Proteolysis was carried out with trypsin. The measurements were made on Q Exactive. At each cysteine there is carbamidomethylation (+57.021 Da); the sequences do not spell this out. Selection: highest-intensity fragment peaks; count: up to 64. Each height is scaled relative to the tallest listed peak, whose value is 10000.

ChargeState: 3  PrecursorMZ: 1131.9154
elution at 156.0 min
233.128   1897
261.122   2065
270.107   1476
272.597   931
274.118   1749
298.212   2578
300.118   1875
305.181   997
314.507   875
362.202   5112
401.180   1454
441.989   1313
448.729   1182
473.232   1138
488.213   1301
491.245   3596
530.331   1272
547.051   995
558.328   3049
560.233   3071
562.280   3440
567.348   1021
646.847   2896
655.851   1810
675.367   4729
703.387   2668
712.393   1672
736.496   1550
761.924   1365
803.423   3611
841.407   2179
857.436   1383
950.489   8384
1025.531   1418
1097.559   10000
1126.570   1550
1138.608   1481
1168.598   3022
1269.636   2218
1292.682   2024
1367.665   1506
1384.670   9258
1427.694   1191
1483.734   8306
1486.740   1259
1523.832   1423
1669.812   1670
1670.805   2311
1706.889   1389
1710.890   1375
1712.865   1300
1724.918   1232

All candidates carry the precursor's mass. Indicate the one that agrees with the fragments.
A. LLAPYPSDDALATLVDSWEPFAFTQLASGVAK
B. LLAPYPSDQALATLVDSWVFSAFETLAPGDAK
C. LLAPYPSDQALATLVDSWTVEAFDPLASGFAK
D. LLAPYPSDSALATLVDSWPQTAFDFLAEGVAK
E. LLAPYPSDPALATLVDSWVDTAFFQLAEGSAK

Candidate E. b and y ions matched: 3 for A, 3 for B, 3 for C, 3 for D and 19 for E.

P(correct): 99%
Ions assigned:
| m/z | ion |
|---|---|
| 1097.56 | y10 |
| 1384.67 | y13 |
| 950.49 | y9 |
| 1483.73 | y14 |
| 362.20 | y4 |
| 675.37 | y7 |
| 803.42 | y8 |
| 491.25 | y5 |
| 562.28 | y6 |
| 560.23 | PYPSD internal |
| 558.33 | b5 |
| 1168.60 | y11 |
| 298.21 | b3 |
| 1670.81 | y15+i |
| 1269.64 | y12 |
| 261.12 | PY internal |
| 1292.68 | b13-H2O |
| 233.13 | PY-CO internal |
| 300.12 | PSD internal |
| 274.12 | SW internal |
| 1669.81 | y15 |
| 1138.61 | b11 |
| 401.18 | WVD internal |
| 1025.53 | b10 |
| 1706.89 | b17-H2O |
| 857.44 | b8 |
| 488.21 | VDSW internal |
| 530.33 | a5 |
| 1724.92 | b17 |
| 473.23 | y5-H2O |
| 567.35 | PALATL internal |
| 305.18 | y3 |